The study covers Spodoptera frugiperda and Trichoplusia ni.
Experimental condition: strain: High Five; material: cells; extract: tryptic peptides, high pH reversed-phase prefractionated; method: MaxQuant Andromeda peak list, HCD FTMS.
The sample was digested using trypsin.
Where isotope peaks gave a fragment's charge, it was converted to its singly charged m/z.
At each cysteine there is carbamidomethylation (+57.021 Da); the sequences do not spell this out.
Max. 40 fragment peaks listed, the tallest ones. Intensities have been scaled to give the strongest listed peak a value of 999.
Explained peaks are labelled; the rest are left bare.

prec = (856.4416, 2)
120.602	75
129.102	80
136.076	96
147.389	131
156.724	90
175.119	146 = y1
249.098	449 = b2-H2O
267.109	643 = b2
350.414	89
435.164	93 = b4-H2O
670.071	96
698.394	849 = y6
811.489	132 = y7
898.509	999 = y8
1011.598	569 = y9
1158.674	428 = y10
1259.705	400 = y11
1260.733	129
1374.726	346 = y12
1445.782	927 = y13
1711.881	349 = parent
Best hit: EHADTFLSLPANQLR
Assignment confidence: 0.99
Calculated monoisotopic mass: 1710.8689 Da
Backbone bonds with an ion: 9 of 14
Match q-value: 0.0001
Protein match: RNA-binding protein 28 (LOC113500134, A0A7E5W7H9)
Position in protein: 422-436
Species: Trichoplusia ni
Order taken from the database: E1-H2, P10-L14